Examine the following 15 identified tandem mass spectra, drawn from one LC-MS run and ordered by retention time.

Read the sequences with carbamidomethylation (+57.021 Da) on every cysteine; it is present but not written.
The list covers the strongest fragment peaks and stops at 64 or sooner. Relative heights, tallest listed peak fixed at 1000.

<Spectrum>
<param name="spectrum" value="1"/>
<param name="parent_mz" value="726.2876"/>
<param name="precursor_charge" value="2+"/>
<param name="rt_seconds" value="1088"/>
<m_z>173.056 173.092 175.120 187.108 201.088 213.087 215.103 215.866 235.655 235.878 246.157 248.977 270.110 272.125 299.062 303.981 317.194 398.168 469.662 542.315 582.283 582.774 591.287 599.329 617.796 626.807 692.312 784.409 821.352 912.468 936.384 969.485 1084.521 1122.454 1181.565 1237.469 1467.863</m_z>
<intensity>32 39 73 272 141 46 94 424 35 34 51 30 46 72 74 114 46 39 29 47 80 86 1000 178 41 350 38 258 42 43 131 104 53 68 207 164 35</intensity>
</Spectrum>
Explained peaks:
| m/z | ion |
|---|---|
| 692.312 | y_6 |
| 821.352 | y_7 +E |
| 936.384 | y_8 +D |
| 1122.454 | y_10 +GE |
| 1237.469 | y_11 +D |
| 215.103 | b_2 +DV |
| 187.108 | a_2 |
Peptide candidates: {"DVDGEDEDTEEAK": "90%"}
Formula: C56H86N14O31; Monoisotopic mass: 1450.5583 Da; Mass error: +1.6 ppm; Explained intensity: 18%

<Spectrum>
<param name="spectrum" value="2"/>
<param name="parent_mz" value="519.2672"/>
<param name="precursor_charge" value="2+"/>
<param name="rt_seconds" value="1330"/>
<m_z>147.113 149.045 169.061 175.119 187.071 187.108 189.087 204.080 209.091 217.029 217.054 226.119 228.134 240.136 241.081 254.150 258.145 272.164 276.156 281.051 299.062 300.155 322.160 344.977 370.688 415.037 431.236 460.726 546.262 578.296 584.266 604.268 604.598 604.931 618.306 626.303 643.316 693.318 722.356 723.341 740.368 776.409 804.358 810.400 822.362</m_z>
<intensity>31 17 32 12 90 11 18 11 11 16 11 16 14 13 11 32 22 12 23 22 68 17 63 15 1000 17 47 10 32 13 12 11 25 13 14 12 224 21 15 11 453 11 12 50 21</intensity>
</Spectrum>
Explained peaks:
| m/z | ion |
|---|---|
| 147.113 | y_1 +K |
| 810.400 | y_7 |
| 228.134 | b_2 +VQ |
| 460.726 | y_8-18(2+) |
Peptide candidates: {"VQAEYNSVK": "85%"}
Formula: C45H72N12O16; Monoisotopic mass: 1036.5189 Da; Mass error: +0.9 ppm; Explained intensity: 4%
Another precursor seems to contribute: EGIPPDQQR, charge 2, m/z 520.26; its peaks: y_1 175.119, b_2 187.071, b_3 300.155, y_3 431.236, y_4 546.262, y_5 643.316, y_6 740.368

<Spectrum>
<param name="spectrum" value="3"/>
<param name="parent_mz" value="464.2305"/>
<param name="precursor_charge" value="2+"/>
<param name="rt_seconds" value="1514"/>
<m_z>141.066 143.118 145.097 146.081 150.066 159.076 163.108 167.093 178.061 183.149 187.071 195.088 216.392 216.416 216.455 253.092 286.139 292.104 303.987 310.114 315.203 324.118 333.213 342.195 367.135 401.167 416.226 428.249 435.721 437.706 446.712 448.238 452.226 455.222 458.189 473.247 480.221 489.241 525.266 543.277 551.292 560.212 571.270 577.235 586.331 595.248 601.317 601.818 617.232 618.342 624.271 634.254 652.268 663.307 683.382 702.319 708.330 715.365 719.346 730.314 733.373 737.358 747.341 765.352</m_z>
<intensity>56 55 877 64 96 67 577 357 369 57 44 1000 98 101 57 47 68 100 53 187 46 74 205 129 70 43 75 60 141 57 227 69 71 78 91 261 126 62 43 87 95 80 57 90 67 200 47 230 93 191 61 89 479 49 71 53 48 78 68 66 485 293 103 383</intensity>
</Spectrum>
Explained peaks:
| m/z | ion |
|---|---|
| 416.226 | y_4 |
| 473.247 | y_5 +G |
| 586.331 | y_6 +L |
| 683.382 | y_7 +P |
| 342.195 | y_7(2+) |
| 324.118 | b_3-18 |
Peptide candidates: {"EDPLGPSGR": "90%"}
Formula: C38H62N12O15; Monoisotopic mass: 926.4458 Da; Mass error: +0.7 ppm; Explained intensity: 7%

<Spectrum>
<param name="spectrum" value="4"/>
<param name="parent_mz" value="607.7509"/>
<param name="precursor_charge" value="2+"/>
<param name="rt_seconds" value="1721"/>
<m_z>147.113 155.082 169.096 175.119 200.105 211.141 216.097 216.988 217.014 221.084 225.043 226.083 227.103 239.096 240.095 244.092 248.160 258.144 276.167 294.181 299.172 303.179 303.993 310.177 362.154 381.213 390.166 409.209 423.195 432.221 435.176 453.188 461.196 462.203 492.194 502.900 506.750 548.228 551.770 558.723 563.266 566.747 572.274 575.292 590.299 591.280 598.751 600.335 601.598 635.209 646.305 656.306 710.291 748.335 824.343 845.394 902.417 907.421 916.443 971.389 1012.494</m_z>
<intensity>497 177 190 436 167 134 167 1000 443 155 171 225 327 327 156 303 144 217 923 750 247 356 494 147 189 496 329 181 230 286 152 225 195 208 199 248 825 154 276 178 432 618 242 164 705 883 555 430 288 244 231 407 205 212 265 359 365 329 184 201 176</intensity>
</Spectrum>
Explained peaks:
| m/z | ion |
|---|---|
| 175.119 | y_1 +R |
| 303.179 | y_2 +Q |
| 432.221 | y_3 +E |
| 563.266 | y_4 +M |
| 710.291 | y_5 +M(ox) |
| 824.343 | y_6 +N |
| 971.389 | y_7 +F |
| 244.092 | b_2 +QD |
| 226.083 | b_2-18 |
| 635.209 | b_5-17 |
| 216.097 | a_2 |
| 598.751 | precursor-18(2+) |
Peptide candidates: {"QDFNM(ox)MEQR": "98%"}
Formula: C48H75N15O18S2; Monoisotopic mass: 1213.4856 Da; Mass error: +1.4 ppm; Explained intensity: 18%

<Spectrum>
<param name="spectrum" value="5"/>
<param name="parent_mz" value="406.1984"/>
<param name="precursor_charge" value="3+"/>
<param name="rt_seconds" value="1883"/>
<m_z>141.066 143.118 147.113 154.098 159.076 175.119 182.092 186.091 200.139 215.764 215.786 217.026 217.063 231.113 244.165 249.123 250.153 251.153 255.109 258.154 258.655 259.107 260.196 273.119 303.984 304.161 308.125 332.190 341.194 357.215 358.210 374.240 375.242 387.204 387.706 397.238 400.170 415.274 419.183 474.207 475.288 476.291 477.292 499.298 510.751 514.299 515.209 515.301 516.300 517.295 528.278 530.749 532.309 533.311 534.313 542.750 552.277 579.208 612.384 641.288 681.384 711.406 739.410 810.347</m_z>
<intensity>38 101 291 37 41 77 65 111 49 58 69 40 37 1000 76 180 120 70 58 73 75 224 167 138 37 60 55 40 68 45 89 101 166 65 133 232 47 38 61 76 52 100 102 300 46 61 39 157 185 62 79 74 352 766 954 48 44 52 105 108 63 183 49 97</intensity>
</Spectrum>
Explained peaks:
| m/z | ion |
|---|---|
| 147.113 | y_1 +K |
| 810.347 | y_7 |
| 474.207 | y_8(2+) +H |
| 530.749 | y_9(2+) +L |
| 200.139 | y_2-18 |
Peptide candidates: {"GVLHCAMETAK": "90%"}
Formula: C50H85N15O16S2; Monoisotopic mass: 1215.5740 Da; Mass error: -0.5 ppm; Explained intensity: 7%

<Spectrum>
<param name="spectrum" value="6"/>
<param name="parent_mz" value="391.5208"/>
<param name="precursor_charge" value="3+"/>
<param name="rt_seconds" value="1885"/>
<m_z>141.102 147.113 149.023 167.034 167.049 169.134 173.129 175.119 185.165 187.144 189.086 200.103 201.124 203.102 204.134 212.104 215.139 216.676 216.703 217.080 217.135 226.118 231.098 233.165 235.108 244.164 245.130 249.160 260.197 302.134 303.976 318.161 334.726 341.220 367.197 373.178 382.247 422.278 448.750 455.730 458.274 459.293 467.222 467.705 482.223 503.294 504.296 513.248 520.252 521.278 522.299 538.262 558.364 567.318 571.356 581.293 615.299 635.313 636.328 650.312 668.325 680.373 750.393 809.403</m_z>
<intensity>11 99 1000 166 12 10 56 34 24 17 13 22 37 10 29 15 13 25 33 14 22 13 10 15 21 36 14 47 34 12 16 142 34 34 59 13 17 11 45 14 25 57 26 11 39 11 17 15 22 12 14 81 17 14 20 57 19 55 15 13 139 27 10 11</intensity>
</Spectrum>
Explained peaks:
| m/z | ion |
|---|---|
| 147.113 | y_1 +K |
| 422.278 | y_3 +FK |
| 680.373 | y_5 +EE |
| 809.403 | y_6 +E |
| 455.730 | y_7(2+) +T |
| 513.248 | y_8(2+) +D |
| 235.108 | a_2 |
Peptide candidates: {"FDTEEEFKK": "90%"}
Formula: C53H77N11O19; Monoisotopic mass: 1171.5397 Da; Mass error: +0.7 ppm; Explained intensity: 7%

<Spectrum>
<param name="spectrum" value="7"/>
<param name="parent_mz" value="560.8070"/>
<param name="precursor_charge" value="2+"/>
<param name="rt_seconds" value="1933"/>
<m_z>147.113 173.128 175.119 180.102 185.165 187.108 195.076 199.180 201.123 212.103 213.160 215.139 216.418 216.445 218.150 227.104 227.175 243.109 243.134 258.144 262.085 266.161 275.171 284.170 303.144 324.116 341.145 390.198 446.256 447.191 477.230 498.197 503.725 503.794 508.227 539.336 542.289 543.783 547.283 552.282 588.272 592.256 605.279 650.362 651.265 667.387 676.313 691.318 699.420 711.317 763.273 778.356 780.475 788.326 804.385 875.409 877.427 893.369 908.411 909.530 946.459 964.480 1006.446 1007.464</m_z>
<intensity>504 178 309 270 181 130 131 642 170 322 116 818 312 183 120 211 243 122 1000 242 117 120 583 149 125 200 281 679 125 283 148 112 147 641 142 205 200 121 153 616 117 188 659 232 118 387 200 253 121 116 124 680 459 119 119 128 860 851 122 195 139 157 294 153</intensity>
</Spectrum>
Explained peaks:
| m/z | ion |
|---|---|
| 147.113 | y_1 +K |
| 284.170 | y_2 +H |
| 539.336 | y_5 +AAL |
| 667.387 | y_6 +Q |
| 780.475 | y_7 +I |
| 909.530 | y_8 +E |
| 503.794 | y_9(2+) +P |
| 212.103 | b_2 +NP |
| 341.145 | b_3 +E |
| 266.161 | y_2-18 |
| 650.362 | y_6-17 |
| 446.256 | y_8-18(2+) |
| 195.076 | b_2-17 |
| 324.116 | b_3-17 |
Peptide candidates: {"NPEIQAALHK": "99%"}
Formula: C49H81N15O15; Monoisotopic mass: 1119.6037 Da; Mass error: -3.8 ppm; Explained intensity: 22%

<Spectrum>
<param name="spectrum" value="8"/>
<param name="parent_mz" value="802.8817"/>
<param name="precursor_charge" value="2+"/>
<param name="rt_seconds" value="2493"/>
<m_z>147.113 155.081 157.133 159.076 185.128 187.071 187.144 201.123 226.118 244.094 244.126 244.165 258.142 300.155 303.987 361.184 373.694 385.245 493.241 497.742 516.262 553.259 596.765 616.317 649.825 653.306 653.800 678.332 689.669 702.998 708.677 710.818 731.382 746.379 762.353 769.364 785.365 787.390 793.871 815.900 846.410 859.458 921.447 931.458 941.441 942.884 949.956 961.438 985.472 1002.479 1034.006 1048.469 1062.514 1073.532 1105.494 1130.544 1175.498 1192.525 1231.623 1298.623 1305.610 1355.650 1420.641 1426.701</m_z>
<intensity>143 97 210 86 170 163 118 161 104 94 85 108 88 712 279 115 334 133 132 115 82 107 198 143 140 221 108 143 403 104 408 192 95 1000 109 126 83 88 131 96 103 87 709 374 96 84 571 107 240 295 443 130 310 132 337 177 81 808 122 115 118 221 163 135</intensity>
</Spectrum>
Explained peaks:
| m/z | ion |
|---|---|
| 147.113 | y_1 +K |
| 244.165 | y_2 +P |
| 731.382 | y_6 |
| 846.410 | y_7 +D |
| 961.438 | y_8 +D |
| 1048.469 | y_9 +S |
| 1105.494 | y_10 +G |
| 1192.525 | y_11 +S |
| 596.765 | y_11(2+) |
| 1305.610 | y_12 +I |
| 653.306 | y_12(2+) |
| 1420.641 | y_13 +D |
| 710.818 | y_13(2+) |
| 185.128 | b_2 +AL |
| 300.155 | b_3 +D |
| 1175.498 | y_11-17 |
| 157.133 | a_2 |
| 793.871 | precursor-18(2+) |
| 258.142 | ISG internal |
Peptide candidates: {"ALDISGSDDEMARPK": "99%"}
Formula: C65H109N19O26S; Monoisotopic mass: 1603.7512 Da; Mass error: -1.5 ppm; Explained intensity: 31%

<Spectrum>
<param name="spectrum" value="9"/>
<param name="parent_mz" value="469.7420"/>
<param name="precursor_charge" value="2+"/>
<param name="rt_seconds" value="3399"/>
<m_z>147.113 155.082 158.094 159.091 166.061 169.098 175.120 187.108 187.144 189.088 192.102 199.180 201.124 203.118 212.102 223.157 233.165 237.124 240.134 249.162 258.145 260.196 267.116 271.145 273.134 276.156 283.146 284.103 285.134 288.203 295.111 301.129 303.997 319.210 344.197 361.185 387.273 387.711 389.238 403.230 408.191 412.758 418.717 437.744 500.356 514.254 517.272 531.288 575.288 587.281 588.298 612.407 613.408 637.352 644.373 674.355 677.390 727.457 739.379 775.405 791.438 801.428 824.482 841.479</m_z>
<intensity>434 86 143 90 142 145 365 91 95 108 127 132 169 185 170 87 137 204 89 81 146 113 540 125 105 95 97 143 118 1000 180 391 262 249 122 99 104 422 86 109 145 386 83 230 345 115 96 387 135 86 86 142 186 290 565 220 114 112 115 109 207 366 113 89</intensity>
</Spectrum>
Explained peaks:
| m/z | ion |
|---|---|
| 175.120 | y_1 +R |
| 288.203 | y_2 +L |
| 403.230 | y_3 +D |
| 531.288 | y_4 +Q |
| 644.373 | y_5 +L |
| 791.438 | y_6 +F |
| 295.111 | b_2 +M(ox)F |
| 408.191 | b_3 +L |
| 158.094 | y_1-17 |
| 387.711 | y_6-17(2+) |
| 344.197 | b_3-64 |
| 587.281 | b_5-64 |
| 267.116 | a_2 |
| 437.744 | precursor-64(2+) |
Peptide candidates: {"M(ox)FLQDLR": "99%"}
Formula: C41H67N11O12S; Monoisotopic mass: 937.4691 Da; Mass error: +0.3 ppm; Explained intensity: 37%

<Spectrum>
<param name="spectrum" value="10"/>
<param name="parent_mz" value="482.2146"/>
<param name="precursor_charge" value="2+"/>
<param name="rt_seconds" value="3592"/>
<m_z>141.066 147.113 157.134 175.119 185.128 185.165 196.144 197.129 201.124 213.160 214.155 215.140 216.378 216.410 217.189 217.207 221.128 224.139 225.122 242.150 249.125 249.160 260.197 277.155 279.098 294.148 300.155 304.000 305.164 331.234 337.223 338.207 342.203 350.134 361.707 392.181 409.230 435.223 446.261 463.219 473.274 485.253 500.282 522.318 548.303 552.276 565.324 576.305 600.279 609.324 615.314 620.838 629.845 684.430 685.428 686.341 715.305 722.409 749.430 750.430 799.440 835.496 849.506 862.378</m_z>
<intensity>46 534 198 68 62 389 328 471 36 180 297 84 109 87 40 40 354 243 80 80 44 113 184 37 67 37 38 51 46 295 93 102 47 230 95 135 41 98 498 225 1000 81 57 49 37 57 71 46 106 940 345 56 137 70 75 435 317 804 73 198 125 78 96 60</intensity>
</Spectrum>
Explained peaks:
| m/z | ion |
|---|---|
| 175.119 | y_1 +R |
| 485.253 | y_3 +YF |
| 600.279 | y_4 +D |
| 715.305 | y_5 +D |
| 862.378 | y_6 +F |
| 249.125 | b_2 +TF |
| 305.164 | y_2-17 |
| 221.128 | a_2 |
Peptide candidates: {"TFDDYFR": "90%"}
Formula: C45H58N10O14; Monoisotopic mass: 962.4134 Da; Mass error: +1.3 ppm; Explained intensity: 9%

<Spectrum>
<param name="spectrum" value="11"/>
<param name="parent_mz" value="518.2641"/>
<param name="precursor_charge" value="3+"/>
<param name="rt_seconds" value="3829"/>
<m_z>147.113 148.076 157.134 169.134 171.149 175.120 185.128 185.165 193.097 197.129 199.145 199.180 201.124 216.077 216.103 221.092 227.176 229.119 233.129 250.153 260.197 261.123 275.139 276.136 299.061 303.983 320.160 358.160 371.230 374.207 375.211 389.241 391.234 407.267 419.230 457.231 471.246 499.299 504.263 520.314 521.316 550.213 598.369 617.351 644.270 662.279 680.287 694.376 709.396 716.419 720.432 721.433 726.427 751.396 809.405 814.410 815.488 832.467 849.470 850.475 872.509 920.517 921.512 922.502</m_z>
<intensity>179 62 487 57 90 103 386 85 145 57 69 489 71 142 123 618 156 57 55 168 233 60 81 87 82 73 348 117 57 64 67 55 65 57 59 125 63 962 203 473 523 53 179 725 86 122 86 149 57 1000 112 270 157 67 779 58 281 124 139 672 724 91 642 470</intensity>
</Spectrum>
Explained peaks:
| m/z | ion |
|---|---|
| 175.120 | y_1 +R |
| 499.299 | y_4 +PVQ |
| 250.153 | y_4(2+) |
| 598.369 | y_5 +V |
| 726.427 | y_6 +Q |
| 276.136 | b_2 +QF |
| 680.287 | b_6 |
| 709.396 | y_6-17 |
| 662.279 | b_6-18 |
Peptide candidates: {"QFTDSTFQVPVQR": "90%"}
Formula: C69H105N19O22; Monoisotopic mass: 1551.7682 Da; Mass error: +1.5 ppm; Explained intensity: 13%

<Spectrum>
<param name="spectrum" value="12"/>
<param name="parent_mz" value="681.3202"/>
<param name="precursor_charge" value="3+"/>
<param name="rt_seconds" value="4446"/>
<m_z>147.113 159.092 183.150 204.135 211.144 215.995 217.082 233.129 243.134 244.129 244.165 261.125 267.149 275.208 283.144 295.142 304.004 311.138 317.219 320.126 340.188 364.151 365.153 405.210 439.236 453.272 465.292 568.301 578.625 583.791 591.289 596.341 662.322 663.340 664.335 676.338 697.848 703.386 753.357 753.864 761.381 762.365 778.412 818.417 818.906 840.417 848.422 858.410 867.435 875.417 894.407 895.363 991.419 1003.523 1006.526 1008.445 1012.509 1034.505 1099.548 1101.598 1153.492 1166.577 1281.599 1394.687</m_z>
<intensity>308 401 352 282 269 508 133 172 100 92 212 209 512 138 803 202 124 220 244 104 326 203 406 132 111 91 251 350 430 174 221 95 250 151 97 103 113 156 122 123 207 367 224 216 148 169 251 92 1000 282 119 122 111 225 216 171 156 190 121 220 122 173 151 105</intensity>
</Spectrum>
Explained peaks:
| m/z | ion |
|---|---|
| 147.113 | y_1 +K |
| 405.210 | y_4 +GSN |
| 591.289 | y_5 +W |
| 662.322 | y_6 +A |
| 761.381 | y_7 +V |
| 848.422 | y_8 +S |
| 1034.505 | y_9 +W |
| 895.363 | b_8 |
| 1008.445 | b_9 +I |
| 244.129 | y_2-17 |
| 991.419 | b_9-17 |
| 159.092 | imm W |
Peptide candidates: {"QEQAHDDAIWSVAWGSNK": "90%"}
Formula: C89H128N26O30; Monoisotopic mass: 2040.9290 Da; Mass error: +4.8 ppm; Explained intensity: 17%

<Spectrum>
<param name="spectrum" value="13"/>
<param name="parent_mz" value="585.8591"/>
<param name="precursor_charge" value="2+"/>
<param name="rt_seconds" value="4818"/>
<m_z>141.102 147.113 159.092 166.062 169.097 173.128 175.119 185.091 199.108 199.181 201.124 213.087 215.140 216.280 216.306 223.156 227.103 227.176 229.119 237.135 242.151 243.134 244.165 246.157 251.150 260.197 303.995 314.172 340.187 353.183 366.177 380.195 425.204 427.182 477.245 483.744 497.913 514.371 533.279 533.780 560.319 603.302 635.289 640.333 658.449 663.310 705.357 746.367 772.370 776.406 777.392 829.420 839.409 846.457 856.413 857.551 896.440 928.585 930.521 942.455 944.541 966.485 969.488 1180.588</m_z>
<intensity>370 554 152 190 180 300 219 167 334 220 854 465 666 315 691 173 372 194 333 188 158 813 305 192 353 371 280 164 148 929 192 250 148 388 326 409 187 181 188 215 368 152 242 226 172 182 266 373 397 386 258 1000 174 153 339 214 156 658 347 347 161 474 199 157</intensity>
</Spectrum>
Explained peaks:
| m/z | ion |
|---|---|
| 147.113 | y_1 +K |
| 260.197 | y_2 +L |
| 658.449 | y_6 |
| 857.551 | y_8 +AQ |
| 928.585 | y_9 +A |
| 243.134 | b_2 +LE |
| 314.172 | b_3 +A |
| 215.140 | a_2 |
Peptide candidates: {"LEAAQALLTLK": "99%"}
Formula: C53H95N13O16; Monoisotopic mass: 1169.7020 Da; Mass error: +1.4 ppm; Explained intensity: 18%

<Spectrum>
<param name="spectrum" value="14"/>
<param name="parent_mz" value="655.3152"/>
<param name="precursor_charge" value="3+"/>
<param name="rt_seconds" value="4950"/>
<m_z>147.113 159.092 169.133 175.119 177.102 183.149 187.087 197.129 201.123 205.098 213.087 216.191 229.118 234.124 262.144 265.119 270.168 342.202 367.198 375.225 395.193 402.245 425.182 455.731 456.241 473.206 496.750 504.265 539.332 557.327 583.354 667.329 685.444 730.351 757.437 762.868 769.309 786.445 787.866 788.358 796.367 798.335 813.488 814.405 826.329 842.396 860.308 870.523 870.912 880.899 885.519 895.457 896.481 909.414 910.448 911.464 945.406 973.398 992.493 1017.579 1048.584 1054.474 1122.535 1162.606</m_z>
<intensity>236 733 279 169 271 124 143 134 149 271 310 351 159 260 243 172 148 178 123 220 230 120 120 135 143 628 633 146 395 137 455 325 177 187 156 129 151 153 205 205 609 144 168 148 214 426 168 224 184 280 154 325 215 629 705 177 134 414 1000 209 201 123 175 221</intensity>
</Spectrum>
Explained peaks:
| m/z | ion |
|---|---|
| 175.119 | y_1 +R |
| 583.354 | y_5 |
| 910.448 | y_8 +PDD |
| 455.731 | y_8(2+) |
| 1122.535 | y_10 +PD |
| 842.396 | b_6 |
| 1054.474 | b_8 +PD |
| 796.367 | b_13(2+) |
| 787.866 | y_13-17(2+) |
| 159.092 | imm W |
Peptide candidates: {"SREPWWPDPDDPLTPR": "90%"}
Formula: C89H126N24O27; Monoisotopic mass: 1962.9224 Da; Mass error: +0.7 ppm; Explained intensity: 22%

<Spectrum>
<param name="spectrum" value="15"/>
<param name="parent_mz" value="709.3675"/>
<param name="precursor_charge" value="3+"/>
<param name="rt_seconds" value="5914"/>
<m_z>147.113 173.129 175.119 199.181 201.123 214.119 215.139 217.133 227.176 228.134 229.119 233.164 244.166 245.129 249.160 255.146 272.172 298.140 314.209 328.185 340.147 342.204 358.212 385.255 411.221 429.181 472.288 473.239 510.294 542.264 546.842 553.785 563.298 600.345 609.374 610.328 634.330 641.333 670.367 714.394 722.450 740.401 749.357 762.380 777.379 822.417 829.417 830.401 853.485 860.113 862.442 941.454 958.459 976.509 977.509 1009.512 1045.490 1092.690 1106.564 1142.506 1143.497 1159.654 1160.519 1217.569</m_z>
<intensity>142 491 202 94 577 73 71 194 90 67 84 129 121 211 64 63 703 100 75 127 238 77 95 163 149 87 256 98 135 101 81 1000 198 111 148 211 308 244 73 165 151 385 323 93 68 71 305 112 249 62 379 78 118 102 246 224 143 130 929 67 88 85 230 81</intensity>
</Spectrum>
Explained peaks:
| m/z | ion |
|---|---|
| 175.119 | y_1 +R |
| 272.172 | y_2 +P |
| 385.255 | y_3 +L |
| 472.288 | y_4 +S |
| 600.345 | y_5 +Q |
| 714.394 | y_6 +N |
| 829.417 | y_7 +D |
| 958.459 | y_8 +E |
| 1045.490 | y_9 +S |
| 1160.519 | y_10 +D |
| 429.181 | b_4 |
| 542.264 | b_5 +I |
| 641.333 | b_6 +V |
| 740.401 | b_7 +V |
| 853.485 | b_8 +L |
| 255.146 | y_2-17 |
| 228.134 | y_4-17(2+) |
| 1142.506 | y_10-18 |
| 1143.497 | y_10-17 |
| 298.140 | PAE internal |
| 342.204 | EIV internal |
| 411.221 | PAEI internal |
| 510.294 | PAEIV internal |
Peptide candidates: {"MPAEIVVLLDSEDNQSLPR": "99%"}
Formula: C91H152N24O32S; Monoisotopic mass: 2125.0725 Da; Mass error: +3.8 ppm; Explained intensity: 34%

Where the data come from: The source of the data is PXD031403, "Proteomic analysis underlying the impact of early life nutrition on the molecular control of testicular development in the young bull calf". The sample was taken from Bos taurus. Sample conditions: material: testes parenchyma. Cleavage enzyme: trypsin. MS instrument: Q Exactive | fragmentation: HCD.